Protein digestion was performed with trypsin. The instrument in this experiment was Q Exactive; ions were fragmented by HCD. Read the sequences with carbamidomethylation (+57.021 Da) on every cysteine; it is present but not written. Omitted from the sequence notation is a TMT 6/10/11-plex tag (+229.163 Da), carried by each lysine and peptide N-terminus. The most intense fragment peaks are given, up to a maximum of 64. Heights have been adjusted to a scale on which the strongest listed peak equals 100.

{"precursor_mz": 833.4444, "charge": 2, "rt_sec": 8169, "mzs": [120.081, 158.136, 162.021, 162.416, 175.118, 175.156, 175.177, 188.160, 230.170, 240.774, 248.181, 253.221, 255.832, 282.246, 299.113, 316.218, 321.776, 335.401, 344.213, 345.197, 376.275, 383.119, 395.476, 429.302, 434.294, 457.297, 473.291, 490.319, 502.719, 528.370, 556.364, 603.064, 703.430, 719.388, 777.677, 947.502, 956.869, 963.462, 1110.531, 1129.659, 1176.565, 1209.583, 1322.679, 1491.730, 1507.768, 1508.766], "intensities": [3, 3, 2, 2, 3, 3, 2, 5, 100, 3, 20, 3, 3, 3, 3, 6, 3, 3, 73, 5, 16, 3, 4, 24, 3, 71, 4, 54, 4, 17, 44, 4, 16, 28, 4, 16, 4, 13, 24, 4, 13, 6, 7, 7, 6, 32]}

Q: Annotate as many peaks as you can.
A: {"y1 +K": 376.28, "y2 +N": 490.32, "y4 +ND": 719.39, "y6 +ED": 963.46, "y7 +F": 1110.53, "y8 +V": 1209.58, "y9 +L": 1322.68, "b1 +N": 344.21, "b2 +L": 457.30, "b3 +V": 556.36, "b4 +F": 703.43, "b6 +ED": 947.50, "b8 +ND": 1176.57, "y2-NH3": 473.29, "a1": 316.22, "a2": 429.30, "a3": 528.37, "imm F": 120.08, "intact tag": 230.17}

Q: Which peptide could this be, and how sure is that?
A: NLVFEDNDNK [0.99]

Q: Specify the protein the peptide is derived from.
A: Plakophilin-2 (PKP2, Q99959), residues 421 to 430.

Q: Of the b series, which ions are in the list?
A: b1, b2, b3, b4, b6 and b8.

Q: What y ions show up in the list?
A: y1, y2, y4, y6, y7, y8 and y9.